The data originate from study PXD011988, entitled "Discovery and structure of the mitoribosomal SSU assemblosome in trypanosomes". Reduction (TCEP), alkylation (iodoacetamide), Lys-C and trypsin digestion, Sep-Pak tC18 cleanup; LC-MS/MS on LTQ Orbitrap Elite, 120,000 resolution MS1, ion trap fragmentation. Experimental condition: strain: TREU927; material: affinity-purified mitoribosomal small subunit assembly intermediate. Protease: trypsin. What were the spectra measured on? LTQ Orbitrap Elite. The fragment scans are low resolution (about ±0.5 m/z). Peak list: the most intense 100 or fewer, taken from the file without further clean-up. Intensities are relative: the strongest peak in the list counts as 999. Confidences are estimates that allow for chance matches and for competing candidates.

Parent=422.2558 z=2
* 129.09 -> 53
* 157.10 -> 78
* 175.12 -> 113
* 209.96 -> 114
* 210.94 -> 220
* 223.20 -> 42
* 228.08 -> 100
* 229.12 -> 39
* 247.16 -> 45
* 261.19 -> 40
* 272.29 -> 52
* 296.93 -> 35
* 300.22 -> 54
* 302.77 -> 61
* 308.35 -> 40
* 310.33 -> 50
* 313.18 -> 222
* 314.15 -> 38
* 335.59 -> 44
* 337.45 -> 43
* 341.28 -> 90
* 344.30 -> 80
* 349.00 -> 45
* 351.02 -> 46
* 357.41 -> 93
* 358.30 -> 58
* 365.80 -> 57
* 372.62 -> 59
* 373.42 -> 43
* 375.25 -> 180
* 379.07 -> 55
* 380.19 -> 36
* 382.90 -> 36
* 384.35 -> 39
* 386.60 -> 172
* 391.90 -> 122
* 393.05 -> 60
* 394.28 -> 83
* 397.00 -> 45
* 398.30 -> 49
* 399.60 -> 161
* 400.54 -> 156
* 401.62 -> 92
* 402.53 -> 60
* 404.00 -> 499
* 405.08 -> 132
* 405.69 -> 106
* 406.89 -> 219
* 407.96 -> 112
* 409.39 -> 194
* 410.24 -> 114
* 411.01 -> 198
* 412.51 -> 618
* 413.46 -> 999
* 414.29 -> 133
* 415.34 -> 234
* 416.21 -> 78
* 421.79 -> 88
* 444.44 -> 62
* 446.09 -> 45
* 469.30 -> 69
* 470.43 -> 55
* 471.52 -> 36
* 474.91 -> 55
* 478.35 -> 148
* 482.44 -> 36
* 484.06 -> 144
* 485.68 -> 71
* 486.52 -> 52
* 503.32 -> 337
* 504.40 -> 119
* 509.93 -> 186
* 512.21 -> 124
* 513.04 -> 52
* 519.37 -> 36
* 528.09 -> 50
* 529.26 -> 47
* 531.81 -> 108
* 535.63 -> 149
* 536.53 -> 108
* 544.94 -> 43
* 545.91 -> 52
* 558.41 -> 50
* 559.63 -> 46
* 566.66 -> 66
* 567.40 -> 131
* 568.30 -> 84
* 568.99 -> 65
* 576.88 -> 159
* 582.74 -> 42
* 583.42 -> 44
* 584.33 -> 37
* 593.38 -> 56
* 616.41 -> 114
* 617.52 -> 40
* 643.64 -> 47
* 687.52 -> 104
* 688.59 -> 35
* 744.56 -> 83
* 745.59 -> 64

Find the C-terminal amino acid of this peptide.
Arginine, i.e. R.

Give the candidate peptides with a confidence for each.
VGALQSLR
Confidence in the match: very strong, 98%

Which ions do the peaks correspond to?
a2 = 129.09 | y1 = 175.12 | b3 = 228.08 | b4 = 341.28 | y3 = 375.25 | prec-H2O²⁺ = 413.46 | b5 = 469.30 | y4 = 503.32 | y4 M+1 = 504.40 | y5 = 616.41 | y5 M+1 = 617.52 | y6 = 687.52 | y6 M+1 = 688.59 | y7 = 744.56

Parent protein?
RanBP2-type domain-containing protein (30M24.105, Q586T3), residues 337 to 344.

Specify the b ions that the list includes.
b3, b4 and b5.

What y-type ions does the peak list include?
y1, y3, y4, y5, y6 and y7.

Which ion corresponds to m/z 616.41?
The ion y5 gives the peak at m/z 616.41; it corresponds to the last 5 residues (LQSLR), charge 1+.